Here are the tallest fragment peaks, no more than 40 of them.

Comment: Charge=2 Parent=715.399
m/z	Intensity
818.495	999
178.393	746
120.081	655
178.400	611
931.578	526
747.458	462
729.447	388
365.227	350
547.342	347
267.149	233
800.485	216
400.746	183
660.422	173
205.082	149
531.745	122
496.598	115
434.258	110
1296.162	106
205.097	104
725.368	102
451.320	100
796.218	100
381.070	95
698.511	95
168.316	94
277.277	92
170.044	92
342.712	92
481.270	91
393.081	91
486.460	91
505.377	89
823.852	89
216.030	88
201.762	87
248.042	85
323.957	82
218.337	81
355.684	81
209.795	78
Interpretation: [+304.2071]-ELISAIFFGE (prob. 0.99)
Modifications: a TMTpro tag on the N-terminus | Cleavages seen: 7 of 9 | Protein's organism: Saccharomyces cerevisiae
Marked peaks:
120.081,F immonium
205.082,y2
205.097,int. FG
434.258,b1
547.342,b2
660.422,b3
729.447,b4-H2O
747.458,b4
800.485,b5-H2O
818.495,b5
931.578,b6

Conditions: Derived from Saccharomyces cerevisiae. The sample: strain: W303; material: cells; genotype: wild type; medium: YEPD (yeast extract, peptone, glucose); method: TMT isobaric labelling. Digestion protease: trypsin. Precursors were fragmented using HCD.